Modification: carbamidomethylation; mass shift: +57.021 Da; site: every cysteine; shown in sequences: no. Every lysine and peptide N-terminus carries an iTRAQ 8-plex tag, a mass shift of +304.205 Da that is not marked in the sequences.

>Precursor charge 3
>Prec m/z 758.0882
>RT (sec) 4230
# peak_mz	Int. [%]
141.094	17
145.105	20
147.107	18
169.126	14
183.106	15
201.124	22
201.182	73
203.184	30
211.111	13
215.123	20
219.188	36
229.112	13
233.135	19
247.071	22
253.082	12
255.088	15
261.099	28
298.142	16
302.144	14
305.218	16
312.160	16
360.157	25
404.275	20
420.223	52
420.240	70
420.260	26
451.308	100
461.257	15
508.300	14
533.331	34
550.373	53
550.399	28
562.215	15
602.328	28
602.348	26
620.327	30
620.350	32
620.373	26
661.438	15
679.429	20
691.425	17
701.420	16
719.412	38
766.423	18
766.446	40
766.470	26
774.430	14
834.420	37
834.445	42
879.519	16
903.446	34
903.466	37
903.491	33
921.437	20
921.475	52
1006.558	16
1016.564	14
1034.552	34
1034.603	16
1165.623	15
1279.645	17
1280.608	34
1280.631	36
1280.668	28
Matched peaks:
- int(LMD), 360.16
- b1, 420.24
- b2, 533.33
- b3-18, 602.35
- b3, 620.35
- y3, 679.43
- a4, 691.43
- b4-18, 701.42
- b4, 719.41
- y4, 766.47
- b5, 834.45
- b6-18, 903.47
- b6, 921.48
- b7-18, 1016.56
- b7, 1034.55
- b8, 1165.62
- b9, 1280.63
Proposed peptides:
* DLSVDSLMDILSEVK (near certain)
Elemental formula: C85[13C]14H170N22[15N]2O33S | Monoisotopic mass: 2271.2493 Da | Precursor error: -2.9 ppm | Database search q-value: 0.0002 | Observed mass: 2271.243 Da

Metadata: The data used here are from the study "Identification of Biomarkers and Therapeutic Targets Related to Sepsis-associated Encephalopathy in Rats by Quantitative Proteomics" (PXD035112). Species sampled: Rattus norvegicus. The sample: strain: Sprague-Dawley; material: whole brain tissue; time: 24 h after surgery; mixed groups: cecal ligation and puncture sepsis and sham surgery. Digestion: trypsin. Instrument used: TripleTOF 5600.